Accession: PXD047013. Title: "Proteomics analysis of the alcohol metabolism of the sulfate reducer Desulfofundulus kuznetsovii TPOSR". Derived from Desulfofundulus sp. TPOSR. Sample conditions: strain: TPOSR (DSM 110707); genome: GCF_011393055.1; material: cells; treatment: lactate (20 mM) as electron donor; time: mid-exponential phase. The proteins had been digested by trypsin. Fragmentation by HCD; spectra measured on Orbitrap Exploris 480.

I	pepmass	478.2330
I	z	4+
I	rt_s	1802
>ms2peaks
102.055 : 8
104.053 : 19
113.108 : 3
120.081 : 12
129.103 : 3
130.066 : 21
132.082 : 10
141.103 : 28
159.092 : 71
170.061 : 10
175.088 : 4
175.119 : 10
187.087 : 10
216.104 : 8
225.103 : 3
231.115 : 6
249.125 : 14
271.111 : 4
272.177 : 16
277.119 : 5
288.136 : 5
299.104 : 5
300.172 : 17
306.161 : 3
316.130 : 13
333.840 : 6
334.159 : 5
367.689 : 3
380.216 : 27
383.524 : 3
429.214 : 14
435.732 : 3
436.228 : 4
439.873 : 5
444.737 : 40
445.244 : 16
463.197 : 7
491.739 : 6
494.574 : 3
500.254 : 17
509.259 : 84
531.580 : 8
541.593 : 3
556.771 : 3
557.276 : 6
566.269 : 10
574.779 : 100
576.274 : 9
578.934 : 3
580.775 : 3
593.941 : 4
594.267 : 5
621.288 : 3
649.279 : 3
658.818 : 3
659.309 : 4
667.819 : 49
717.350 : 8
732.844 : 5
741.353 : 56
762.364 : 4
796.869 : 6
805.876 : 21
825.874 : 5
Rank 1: IWEFWMEEGKNRER
Confidence: 99%
Other possibilities: -
Formula: C86H124N24O24S
Calculated monoisotopic mass: 1908.8941 Da
Mass error: +4.6 ppm
Backbone bonds with an ion: 8 of 13
Order not fixed by the main ion series: I1-W2, G9-E13
Peak annotations:
175.12	y1
380.22	y6++
444.74	y7++
509.26	y8++
574.78	y9++
383.52	y9+++
667.82	y10++
741.35	y11++
494.57	y11+++
805.88	y12++
300.17	b2
429.21	b3
762.36	b5
557.28	y4-NH3
435.73	y7-H2O++
436.23	y7-NH3++
500.25	y8-H2O++
566.27	y9-NH3++
658.82	y10-H2O++
659.31	y10-NH3++
732.84	y11-NH3++
796.87	y12-H2O++
272.18	a2
249.13	int EF-CO
277.12	int EF
288.14	int WE-CO
316.13	int WE
463.20	int WEF
649.28	int WEFW
102.06	Imm-E
104.05	Imm-M
120.08	Imm-F
159.09	Imm-W